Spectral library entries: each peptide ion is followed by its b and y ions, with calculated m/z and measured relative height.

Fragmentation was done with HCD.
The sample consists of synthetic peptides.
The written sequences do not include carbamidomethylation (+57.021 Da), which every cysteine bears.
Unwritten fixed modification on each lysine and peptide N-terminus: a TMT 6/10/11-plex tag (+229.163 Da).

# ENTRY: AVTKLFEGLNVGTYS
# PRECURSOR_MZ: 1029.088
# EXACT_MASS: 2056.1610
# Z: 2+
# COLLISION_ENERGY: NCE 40
# m/e,RelativeIntensity,assignment
269.113,18.0,y2
301.207,41.0,b1
400.276,26.0,b2
501.323,14.0,b3
624.392,59.0,b7 2+
652.903,97.0,b8 2+
709.445,42.0,b9 2+
766.466,100.0,b10 2+
816.000,8.0,b11 2+
844.511,8.0,b12 2+
858.581,18.0,b4
971.665,13.0,b5
1118.734,7.0,b6
1247.776,5.0,b7
1304.798,7.0,b8
1417.882,2.0,b9
1531.925,2.0,b10

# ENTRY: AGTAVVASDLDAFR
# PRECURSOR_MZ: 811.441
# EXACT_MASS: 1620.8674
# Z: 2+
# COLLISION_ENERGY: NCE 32
# m/e,RelativeIntensity,assignment
175.119,33.0,y1
301.207,25.0,b1
322.187,4.0,y2
358.229,9.0,b2
393.224,100.0,y3
459.276,17.0,b3
508.251,5.0,y4
530.314,30.0,b4
621.336,73.0,y5
629.382,48.0,b5
728.450,34.0,b6
736.362,3.0,y6
799.488,21.0,b7
823.394,9.0,y7
886.520,4.0,b8
894.432,15.0,y8
993.500,18.0,y9
1001.547,37.0,b9
1092.568,11.0,y10
1114.631,2.0,b10
1163.605,7.0,y11
1229.657,23.0,b11
1264.653,4.0,y12
1300.695,2.0,b12
1321.675,8.0,y13
1447.763,2.0,b13

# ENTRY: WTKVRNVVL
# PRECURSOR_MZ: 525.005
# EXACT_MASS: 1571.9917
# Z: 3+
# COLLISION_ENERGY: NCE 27
# m/e,RelativeIntensity,assignment
132.102,9.0,y1
231.170,5.0,y2
416.250,2.0,b1
437.781,4.0,b3 2+
487.315,100.0,b4 2+
528.858,4.0,y7 2+
565.366,3.0,b5 2+
579.382,4.0,y8 2+
671.922,3.0,b7 2+
699.451,2.0,y6
721.456,6.0,b8 2+

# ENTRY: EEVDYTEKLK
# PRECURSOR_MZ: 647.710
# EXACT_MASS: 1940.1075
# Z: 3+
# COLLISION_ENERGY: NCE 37
# m/e,RelativeIntensity,assignment
359.213,26.3,b1
376.276,39.5,y1
423.812,23.7,y3 2+
488.255,36.8,b2
488.334,7.9,y4 2+
489.360,23.7,y2
538.858,7.9,y5 2+
587.324,18.4,b3
620.389,81.6,y6 2+
677.903,21.1,y7 2+
702.351,100.0,b4
726.885,23.7,b8 2+
783.427,21.1,b9 2+
791.958,29.0,y9 2+
846.618,7.9,y3
865.414,18.4,b5
966.462,10.5,b6
975.660,7.9,y4
1076.708,7.9,y5
1095.504,15.8,b7
1239.771,5.3,y6
1354.798,7.9,y7

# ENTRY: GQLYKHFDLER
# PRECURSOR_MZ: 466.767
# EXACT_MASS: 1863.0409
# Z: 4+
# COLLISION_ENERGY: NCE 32
# m/e,RelativeIntensity,assignment
175.119,22.0,y1
287.192,2.0,b1
304.162,2.0,y2
340.174,2.0,y5 2+
391.891,2.0,y7 3+
395.910,19.0,b6 3+
408.704,17.0,y6 2+
415.250,22.0,b2
417.246,25.0,y3
444.932,5.0,b7 3+
483.275,28.0,b8 3+
483.940,4.0,y9 3+
520.969,5.0,b9 3+
524.831,100.0,b5 2+
528.334,27.0,b3
532.273,44.0,y4
563.984,8.0,b10 3+
587.333,21.0,y7 2+
593.361,21.0,b6 2+
668.864,11.0,y8 2+
679.341,48.0,y5
691.398,6.0,b4
725.406,6.0,y9 2+
816.400,14.0,y6